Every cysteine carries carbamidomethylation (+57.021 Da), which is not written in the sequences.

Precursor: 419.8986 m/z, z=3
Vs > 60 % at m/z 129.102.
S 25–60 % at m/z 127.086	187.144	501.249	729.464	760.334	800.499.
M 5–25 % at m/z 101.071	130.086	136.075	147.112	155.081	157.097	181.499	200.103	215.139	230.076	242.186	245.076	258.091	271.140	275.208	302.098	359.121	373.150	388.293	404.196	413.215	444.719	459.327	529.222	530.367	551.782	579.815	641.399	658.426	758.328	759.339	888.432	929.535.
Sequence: VGGDEAAQAALKK (confidence 0.99)
Molecular formula: C53H92N16O19; Share of listed intensity explained: 58%; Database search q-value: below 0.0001; Observed mass: 1256.674 Da
What each peak is:
129.102 → a2
729.464 → y7
800.499 → y8
530.367 → y5
230.076 → int(GGD)
275.208 → y2
245.076 → int(DE)
147.112 → y1
641.399 → y6-NH3
658.426 → y6
242.186 → int(LK)
130.086 → y1-NH3
271.140 → int(AAQ)
388.293 → y3
459.327 → y4
157.097 → b2
200.103 → int(AQ)
302.098 → int(GDE)
579.815 → y12^2
929.535 → y9
359.121 → int(GGDE)
529.222 → b6
101.071 → immonium Q

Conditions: Biological source: Toxoplasma gondii ME49. Sample details: strain: ME49; extract: in-gel tryptic digest. Protease for the digest: trypsin. The instrument was Orbitrap Eclipse.